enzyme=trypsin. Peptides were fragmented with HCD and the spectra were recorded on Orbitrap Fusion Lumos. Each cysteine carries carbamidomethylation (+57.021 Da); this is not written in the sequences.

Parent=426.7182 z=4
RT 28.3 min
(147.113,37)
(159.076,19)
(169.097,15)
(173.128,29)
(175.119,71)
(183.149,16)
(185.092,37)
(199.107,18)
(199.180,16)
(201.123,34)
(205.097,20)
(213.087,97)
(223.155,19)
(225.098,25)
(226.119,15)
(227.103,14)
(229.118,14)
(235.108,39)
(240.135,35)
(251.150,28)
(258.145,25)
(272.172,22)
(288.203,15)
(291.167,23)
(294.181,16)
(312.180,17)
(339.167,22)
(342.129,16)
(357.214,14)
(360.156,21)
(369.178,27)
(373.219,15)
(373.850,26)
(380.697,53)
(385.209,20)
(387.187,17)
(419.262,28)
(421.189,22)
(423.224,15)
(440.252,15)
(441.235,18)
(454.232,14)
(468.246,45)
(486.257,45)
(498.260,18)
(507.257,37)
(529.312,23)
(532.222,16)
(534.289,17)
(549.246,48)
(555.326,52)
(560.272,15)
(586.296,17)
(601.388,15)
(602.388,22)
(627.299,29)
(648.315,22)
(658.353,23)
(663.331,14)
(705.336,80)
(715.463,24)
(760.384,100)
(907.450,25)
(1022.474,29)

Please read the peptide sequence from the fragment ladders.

A precursor at m/z 426.7182 with charge 4+ means a neutral mass of 1702.844 Da.

y ions, from the C-terminus, starting at water plus a proton (19.018):
y1 147.113: +128.095 = K
y3 291.167: +144.054 = possibly G + S (order not shown)
y4 419.262: +128.095 = K
y5 534.289: +115.027 = D
y6 663.331: +129.042 = E
y7 760.384: +97.053 = P
y8 907.450: +147.066 = F
y9 1022.474: +115.024 = D
Spacing between the final y ion and MH+: 681.38 = unidentified residues

The b series goes from the N-terminus, and its starting value is a proton (1.007):
b2 258.145: +257.138 = possibly E + K, or R + T (order not shown)
b3 387.187: +129.042 = E
b4 486.257: +99.070 = V

b 486.257 plus y 1022.474 differs from the neutral mass plus two protons by 196.13 = possibly P + V (order not shown)

Together the steps give (257.138 Da)EV(196.13 Da)DFPEDK(144.054 Da)K, with each open stretch written as its mass.

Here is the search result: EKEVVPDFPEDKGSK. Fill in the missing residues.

EK accounts for the 257.138 gap (calc. 257.138).
VP accounts for the 196.13 gap (calc. 196.121).
GS accounts for the 144.054 gap (calc. 144.053).
Peptide mass: 1702.841 Da (calculated).

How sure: 99%
Fragment matches: y1 147.113; b3-H2O²⁺ 185.092; b2-H2O 240.135; b2 258.145; y3 291.167; int(PED) 342.129; int(KEV) 357.214; int(PDF) 360.156; b3-H2O 369.178; y10³⁺ 373.850; y7²⁺ 380.697; b3 387.187; y4 419.262; y8²⁺ 454.232; b4-H2O 468.246; b4 486.257; y5 534.289; y10²⁺ 560.272; y6 663.331; y7 760.384; y8 907.450; y9 1022.474